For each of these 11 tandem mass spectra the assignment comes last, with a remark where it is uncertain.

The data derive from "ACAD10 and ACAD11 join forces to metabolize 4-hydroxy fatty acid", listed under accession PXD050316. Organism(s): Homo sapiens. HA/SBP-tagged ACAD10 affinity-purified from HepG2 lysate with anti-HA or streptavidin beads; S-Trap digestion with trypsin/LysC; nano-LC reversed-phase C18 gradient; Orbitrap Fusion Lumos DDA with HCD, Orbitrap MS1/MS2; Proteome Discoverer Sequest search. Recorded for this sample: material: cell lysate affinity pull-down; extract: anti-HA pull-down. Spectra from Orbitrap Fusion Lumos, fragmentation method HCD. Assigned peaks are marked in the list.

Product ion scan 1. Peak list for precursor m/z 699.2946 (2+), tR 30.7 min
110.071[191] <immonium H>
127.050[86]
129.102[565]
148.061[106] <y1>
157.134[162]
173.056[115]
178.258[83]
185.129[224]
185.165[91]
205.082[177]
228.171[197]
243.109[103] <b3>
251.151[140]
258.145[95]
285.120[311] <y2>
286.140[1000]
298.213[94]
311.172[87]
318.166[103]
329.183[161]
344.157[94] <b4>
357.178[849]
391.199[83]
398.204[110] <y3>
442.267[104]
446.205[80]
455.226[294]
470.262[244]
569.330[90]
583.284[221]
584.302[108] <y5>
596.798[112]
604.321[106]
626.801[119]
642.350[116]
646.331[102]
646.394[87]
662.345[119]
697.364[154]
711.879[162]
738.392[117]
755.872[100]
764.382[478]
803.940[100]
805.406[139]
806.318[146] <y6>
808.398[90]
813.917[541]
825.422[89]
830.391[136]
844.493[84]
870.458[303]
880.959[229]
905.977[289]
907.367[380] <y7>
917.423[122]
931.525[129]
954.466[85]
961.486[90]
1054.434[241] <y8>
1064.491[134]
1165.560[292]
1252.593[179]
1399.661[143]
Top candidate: AGNTFTC[+119.0041]SVLHE [40%]

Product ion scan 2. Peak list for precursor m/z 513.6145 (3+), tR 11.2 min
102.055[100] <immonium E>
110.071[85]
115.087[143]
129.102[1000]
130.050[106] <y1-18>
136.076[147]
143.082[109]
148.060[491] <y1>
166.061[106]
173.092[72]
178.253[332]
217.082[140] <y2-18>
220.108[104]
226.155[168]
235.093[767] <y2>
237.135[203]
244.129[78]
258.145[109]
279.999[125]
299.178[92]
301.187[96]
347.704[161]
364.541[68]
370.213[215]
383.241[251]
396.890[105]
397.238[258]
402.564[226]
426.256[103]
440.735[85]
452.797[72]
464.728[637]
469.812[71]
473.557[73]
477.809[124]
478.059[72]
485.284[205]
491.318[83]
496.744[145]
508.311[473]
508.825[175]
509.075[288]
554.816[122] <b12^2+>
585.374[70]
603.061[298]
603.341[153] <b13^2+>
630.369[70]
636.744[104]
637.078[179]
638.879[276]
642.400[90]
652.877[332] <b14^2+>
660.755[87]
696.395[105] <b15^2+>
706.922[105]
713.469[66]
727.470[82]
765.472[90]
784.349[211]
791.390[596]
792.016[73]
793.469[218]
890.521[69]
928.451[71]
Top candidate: KAGGTPRKASGPPVSE [90%]

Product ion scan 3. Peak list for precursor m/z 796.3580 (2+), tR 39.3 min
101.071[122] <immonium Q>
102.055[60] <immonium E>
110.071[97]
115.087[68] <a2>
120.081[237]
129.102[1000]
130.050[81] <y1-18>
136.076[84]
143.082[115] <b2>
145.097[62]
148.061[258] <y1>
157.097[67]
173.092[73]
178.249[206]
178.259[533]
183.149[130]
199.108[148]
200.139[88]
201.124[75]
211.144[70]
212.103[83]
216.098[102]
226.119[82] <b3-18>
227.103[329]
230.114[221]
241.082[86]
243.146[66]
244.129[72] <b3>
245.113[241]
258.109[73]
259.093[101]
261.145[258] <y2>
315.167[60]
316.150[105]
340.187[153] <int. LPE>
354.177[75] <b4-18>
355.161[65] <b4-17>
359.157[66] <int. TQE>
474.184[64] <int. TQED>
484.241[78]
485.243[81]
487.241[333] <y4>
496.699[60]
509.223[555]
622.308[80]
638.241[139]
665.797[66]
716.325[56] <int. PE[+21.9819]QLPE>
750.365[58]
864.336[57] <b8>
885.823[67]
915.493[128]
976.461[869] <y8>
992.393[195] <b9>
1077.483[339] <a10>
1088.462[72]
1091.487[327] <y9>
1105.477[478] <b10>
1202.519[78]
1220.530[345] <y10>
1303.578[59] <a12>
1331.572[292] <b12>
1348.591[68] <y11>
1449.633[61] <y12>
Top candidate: AATQEDPEQLPELE, carrying a sodium ion in place of a proton (+21.982 Da) at an undetermined site [90%]

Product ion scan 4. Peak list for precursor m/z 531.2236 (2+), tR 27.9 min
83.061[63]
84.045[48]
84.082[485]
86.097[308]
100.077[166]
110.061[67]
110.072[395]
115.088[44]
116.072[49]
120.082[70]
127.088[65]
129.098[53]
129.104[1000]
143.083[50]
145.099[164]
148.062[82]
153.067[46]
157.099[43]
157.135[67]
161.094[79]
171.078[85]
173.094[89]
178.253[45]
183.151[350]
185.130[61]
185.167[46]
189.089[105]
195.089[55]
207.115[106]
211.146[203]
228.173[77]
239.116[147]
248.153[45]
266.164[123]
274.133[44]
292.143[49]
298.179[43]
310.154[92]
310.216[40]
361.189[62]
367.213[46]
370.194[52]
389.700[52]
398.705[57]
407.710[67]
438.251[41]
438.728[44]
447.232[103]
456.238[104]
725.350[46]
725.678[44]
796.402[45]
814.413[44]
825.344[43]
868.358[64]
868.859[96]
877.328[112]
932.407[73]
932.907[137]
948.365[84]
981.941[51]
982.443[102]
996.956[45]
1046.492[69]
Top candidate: unassigned

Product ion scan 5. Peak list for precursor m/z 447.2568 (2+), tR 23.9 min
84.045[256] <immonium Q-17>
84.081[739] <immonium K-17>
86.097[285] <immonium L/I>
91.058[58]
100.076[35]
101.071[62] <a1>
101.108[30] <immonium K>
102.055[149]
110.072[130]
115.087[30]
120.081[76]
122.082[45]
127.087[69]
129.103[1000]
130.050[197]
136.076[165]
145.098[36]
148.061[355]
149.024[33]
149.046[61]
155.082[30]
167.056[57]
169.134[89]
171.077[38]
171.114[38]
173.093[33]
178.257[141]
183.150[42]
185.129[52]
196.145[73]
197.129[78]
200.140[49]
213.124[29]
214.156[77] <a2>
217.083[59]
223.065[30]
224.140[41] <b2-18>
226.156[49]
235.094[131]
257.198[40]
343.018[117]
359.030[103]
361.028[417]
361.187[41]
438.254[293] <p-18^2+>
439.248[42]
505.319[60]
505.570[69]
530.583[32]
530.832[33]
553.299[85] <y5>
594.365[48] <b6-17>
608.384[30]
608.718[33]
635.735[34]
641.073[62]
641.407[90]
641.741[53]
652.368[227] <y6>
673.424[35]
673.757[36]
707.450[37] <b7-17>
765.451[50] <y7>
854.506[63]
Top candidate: QLVAKALE + a sodium ion in place of a proton (+21.982 Da) (site open) [30%]

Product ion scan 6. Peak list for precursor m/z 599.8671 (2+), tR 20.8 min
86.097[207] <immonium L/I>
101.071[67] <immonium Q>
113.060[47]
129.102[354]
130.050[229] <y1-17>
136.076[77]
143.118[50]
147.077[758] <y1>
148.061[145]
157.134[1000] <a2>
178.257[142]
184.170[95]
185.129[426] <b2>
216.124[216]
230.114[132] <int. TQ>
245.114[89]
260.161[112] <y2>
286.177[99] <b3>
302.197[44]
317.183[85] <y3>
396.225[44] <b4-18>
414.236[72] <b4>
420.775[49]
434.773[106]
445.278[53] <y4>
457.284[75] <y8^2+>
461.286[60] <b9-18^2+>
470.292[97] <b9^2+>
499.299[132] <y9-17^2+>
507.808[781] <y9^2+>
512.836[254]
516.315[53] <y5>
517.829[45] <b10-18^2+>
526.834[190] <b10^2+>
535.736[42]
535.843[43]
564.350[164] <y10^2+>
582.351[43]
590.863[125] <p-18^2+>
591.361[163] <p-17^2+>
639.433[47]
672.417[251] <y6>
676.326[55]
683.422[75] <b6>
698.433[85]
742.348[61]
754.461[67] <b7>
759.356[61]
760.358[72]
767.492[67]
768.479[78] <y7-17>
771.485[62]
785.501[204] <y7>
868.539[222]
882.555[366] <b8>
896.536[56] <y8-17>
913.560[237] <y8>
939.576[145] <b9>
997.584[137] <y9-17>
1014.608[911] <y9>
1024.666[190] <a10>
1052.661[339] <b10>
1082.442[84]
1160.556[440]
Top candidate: AITQIRAKGLQ [99%]

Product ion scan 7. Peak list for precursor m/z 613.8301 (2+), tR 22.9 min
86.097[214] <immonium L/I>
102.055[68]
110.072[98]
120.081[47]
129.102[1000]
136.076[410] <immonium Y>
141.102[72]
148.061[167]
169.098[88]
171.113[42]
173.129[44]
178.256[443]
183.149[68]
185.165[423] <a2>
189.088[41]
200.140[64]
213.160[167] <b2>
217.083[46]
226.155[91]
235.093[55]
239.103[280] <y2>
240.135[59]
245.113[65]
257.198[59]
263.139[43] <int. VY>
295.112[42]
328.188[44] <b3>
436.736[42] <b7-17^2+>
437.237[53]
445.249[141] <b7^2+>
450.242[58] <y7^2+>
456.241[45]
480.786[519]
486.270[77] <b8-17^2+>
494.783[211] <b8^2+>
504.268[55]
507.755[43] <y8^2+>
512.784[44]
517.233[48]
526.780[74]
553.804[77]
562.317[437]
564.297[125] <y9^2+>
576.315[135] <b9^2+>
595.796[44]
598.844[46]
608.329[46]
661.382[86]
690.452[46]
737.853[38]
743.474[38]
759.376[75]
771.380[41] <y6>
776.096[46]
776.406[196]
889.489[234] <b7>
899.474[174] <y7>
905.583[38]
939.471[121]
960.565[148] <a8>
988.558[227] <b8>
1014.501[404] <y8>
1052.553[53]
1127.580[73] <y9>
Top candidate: VLDKRYNVYG [99%]

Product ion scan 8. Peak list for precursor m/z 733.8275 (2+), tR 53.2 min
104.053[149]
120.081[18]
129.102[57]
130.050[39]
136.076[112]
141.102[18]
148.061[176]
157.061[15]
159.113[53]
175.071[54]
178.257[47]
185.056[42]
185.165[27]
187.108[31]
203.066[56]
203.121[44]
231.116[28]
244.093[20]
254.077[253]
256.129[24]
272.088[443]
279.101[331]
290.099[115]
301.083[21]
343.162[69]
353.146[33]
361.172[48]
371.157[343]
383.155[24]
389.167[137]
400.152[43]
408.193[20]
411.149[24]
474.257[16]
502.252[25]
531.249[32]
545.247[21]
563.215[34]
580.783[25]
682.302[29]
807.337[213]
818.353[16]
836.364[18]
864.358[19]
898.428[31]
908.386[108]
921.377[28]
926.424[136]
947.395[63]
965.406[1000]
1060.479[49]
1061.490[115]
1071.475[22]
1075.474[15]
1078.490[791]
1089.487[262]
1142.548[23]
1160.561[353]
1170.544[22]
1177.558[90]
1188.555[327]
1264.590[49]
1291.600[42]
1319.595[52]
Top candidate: no confident match

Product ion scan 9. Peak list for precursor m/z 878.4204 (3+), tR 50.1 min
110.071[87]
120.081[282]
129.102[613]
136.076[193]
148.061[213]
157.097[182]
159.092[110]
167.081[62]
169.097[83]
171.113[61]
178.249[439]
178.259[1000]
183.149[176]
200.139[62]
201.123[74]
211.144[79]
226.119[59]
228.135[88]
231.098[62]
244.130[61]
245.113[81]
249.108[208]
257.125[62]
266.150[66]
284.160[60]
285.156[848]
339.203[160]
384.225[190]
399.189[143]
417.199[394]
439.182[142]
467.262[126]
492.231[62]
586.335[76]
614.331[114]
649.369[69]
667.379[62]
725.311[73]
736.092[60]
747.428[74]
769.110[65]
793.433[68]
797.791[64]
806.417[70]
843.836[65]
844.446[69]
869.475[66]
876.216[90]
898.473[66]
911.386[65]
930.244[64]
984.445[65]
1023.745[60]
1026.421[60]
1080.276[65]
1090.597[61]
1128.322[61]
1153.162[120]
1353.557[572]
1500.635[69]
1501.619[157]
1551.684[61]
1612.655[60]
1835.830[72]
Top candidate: none found

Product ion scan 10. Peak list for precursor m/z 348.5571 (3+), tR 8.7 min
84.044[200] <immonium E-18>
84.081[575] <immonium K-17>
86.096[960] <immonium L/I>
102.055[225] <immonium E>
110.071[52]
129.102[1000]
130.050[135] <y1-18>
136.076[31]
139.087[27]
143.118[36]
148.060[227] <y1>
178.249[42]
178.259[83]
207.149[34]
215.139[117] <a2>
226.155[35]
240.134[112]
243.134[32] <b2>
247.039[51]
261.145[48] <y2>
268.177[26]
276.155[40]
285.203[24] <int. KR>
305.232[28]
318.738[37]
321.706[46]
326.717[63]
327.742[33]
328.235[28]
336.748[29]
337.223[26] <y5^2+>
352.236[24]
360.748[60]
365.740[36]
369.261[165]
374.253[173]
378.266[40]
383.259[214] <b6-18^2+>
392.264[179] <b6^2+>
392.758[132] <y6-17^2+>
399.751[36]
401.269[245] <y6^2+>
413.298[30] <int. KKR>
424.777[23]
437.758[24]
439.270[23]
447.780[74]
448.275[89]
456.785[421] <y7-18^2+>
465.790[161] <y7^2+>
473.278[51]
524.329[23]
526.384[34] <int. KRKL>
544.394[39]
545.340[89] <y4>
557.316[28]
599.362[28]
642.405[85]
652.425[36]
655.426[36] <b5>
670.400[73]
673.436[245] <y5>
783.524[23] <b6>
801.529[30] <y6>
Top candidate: LEKKRKLE [99%]

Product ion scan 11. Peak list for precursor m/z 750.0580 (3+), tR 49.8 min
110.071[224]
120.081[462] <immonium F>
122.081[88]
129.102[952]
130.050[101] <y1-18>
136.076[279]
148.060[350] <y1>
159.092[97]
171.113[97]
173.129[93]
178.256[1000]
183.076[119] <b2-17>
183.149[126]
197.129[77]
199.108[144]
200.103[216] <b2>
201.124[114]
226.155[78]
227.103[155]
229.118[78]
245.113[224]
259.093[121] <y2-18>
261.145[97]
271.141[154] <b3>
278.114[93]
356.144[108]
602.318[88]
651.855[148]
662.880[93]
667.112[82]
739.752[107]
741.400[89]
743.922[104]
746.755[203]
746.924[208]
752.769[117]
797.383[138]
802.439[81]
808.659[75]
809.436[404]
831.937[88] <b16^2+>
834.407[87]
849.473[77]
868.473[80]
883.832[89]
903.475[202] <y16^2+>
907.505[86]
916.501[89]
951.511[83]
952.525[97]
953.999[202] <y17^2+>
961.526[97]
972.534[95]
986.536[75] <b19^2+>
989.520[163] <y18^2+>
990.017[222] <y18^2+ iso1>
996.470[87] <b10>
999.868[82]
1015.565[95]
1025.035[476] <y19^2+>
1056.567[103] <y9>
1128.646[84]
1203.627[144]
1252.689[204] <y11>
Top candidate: AQAATGFIVDPVSNLRLPVEE with a sodium ion in place of a proton (+21.982 Da); the site is not settled [40%]